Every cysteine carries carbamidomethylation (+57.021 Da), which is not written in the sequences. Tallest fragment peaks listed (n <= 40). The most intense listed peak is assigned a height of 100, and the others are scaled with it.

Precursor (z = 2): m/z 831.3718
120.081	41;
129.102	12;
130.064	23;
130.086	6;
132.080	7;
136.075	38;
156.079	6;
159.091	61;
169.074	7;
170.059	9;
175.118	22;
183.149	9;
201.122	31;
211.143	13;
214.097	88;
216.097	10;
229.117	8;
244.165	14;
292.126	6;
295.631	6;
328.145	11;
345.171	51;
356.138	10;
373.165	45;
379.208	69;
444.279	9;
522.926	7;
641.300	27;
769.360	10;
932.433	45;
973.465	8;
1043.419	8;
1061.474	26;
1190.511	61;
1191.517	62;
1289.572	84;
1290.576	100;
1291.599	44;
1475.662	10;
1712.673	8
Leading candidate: WWVEEYQFDGFR
Reliability: 0.99
PTMs: none; Formula: C81H100N18O21; Theoretical neutral mass: 1660.7310 Da; Error: -1.2 ppm; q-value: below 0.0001; Source protein: 1,4-alpha-glucan branching enzyme (MEDL_23370, A0A8S3RKR2); Position in protein: 332-343; Protein's organism: Mytilus edulis
Fragment matches:
- 120.081: imm. F
- 136.075: imm. Y
- 159.091: imm. W
- 175.118: y1
- 201.122: VE-CO internal
- 229.117: VE internal
- 292.126: YQ internal
- 345.171: a2
- 373.165: b2
- 379.208: y3
- 641.300: y5
- 769.360: y6
- 932.433: y7
- 1061.474: y8
- 1190.511: y9
- 1191.517: y9 isotope
- 1289.572: y10
- 1290.576: y10 isotope
- 1475.662: y11

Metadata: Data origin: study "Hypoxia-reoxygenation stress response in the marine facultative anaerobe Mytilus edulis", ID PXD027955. Derived from Mytilus edulis. Experimental condition: material: digestive gland mitochondria; extract: phosphoprotein enrichment; treatment: normoxic control. The sample was digested using trypsin. Spectra from Q Exactive.